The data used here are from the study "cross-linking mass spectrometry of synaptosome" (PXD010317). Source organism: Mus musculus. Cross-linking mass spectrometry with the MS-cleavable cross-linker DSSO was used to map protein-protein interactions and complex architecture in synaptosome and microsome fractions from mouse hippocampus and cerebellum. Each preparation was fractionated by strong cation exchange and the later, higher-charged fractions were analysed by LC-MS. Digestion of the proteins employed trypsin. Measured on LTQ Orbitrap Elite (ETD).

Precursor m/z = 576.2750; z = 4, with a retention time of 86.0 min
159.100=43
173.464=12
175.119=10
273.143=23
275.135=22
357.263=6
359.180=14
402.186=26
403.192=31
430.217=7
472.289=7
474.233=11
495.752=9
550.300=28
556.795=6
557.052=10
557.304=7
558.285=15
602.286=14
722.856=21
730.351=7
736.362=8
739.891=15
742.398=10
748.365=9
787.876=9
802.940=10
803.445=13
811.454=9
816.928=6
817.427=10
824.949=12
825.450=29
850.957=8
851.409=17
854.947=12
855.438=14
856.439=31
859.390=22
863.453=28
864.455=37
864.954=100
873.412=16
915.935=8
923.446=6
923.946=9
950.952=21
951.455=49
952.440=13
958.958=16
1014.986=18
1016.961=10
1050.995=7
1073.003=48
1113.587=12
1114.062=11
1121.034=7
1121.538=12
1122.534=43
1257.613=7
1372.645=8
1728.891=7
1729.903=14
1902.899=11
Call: EQQAQQEDPIERFERENR [near certain]
Theoretical neutral mass: 2301.0734 Da; Mass error: -1.1 ppm; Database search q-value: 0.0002; From protein: Rab GTPase-activating protein 1 (Rabgap1, A2AWA9); Measured neutral mass: 2301.071 Da
Marked peaks: z1+ at 159.100, y1+ at 175.119, z2+ at 273.143, c2+ at 275.135, z3+ at 402.186, c3+ at 403.192, c4+ at 474.233, z7++ at 495.752, z4+ at 558.285, c5+ at 602.286, z11++ at 722.856, c6+ at 730.351, z13++ at 851.409, c7+ at 859.390, c14++ at 873.412, z15++ at 950.952, c15++ at 951.455, z16++ at 1014.986, c17++ at 1073.003